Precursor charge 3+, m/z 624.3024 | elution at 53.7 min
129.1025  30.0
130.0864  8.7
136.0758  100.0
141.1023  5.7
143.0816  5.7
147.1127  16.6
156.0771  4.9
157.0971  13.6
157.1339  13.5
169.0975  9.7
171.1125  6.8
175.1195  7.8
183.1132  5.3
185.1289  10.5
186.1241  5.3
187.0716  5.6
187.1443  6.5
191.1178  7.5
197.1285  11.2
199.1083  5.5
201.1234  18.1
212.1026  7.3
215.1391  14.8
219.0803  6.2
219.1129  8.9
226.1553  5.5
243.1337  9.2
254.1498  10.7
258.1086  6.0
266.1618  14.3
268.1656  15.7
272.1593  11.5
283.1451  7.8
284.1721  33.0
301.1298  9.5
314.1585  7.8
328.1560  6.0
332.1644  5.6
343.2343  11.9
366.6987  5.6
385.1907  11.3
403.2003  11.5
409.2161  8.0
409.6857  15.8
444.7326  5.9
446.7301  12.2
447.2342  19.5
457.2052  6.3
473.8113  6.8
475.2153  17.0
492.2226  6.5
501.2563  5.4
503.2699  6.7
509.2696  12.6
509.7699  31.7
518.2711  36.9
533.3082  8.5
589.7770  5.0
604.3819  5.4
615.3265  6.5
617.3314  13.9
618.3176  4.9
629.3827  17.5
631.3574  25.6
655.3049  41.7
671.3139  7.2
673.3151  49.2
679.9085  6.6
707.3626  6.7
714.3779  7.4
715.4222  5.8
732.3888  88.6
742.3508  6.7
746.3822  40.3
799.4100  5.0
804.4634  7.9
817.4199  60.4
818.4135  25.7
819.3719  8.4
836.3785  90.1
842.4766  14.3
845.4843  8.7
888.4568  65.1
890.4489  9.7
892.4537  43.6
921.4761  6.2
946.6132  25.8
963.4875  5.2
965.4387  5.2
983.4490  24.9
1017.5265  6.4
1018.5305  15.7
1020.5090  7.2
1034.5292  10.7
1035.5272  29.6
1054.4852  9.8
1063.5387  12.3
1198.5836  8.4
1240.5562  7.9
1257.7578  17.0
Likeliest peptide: KSDGSPTYFAADIAYHK (prob. 99%)
PTMs: none
Matched intensity: 54%
Bonds covered: 11 of 16
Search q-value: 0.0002
Measured neutral mass: 1869.885 Da
Order not fixed by the main ion series: K1-S5, P6-T7
Explained peaks: 129.10 is y1-H2O | 130.09 is y1-NH3 | 136.08 is imm(Y) | 143.08 is internal-AA | 147.11 is y1 | 157.13 is internal-IA-CO | 185.13 is internal-IA | 187.07 is internal-AD | 191.12 is internal-FA-CO | 199.11 is b2-NH3 | 219.11 is internal-FA | 258.11 is internal-AAD | 266.16 is y2-H2O | 284.17 is y2 | 301.13 is internal-YH | 328.16 is b7-H2O++ | 409.22 is y7++ | 409.69 is b8-H2O++ | 444.73 is y8++ | 447.23 is y3 | 457.21 is b5-H2O | 475.22 is b5 | 492.22 is b9++ | 518.27 is y4 | 631.36 is y5 | 655.30 is b7-H2O | 673.32 is b7 | 746.38 is y6 | 799.41 is y7-H2O | 817.42 is y7 | 836.38 is b8 | 888.46 is y8 | 965.44 is b9-H2O | 983.45 is b9 | 1035.53 is y9 | 1054.49 is b10 | 1198.58 is y10 | 1240.56 is b12

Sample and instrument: The sample was sourced from Methylocystis hydrogenophila. Digest: trypsin. Mass spectrometer used: Q Exactive.